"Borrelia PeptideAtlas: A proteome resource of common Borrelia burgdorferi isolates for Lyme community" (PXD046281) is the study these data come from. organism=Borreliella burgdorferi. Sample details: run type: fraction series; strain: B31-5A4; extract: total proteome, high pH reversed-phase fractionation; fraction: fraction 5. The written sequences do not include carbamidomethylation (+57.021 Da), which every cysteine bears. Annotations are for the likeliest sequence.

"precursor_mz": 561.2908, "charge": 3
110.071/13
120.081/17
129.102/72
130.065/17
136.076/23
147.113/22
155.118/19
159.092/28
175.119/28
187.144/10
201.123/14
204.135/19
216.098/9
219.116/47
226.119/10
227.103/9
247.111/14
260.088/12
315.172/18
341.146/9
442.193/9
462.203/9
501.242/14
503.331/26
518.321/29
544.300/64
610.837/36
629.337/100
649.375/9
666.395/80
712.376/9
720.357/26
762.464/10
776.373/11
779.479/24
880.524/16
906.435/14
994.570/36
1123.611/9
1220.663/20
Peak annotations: 175.119 y1; 503.331 y4; 666.395 y5; 779.479 y6; 880.524 y7; 994.570 y8; 1123.611 y9; 1220.663 y10; 610.837 y10^2; 247.111 b2; 462.203 b4; 219.116 a2; 201.123 VT internal; 216.098 TN internal; 227.103 PE internal; 315.172 VTN internal; 341.146 NPE internal; 442.193 TNPE internal; 136.076 Imm-Y
Call: M(ox)VTNPENTIYSIKR
How sure: confident
Other contenders: none close
Molecular formula: C72H120N20O24S
Monoisotopic mass: 1680.8505 Da
Precursor mass error: +0.0 ppm
Matched intensity: 46%
Cleavages seen: 9 of 13
Measured neutral mass: 1680.851 Da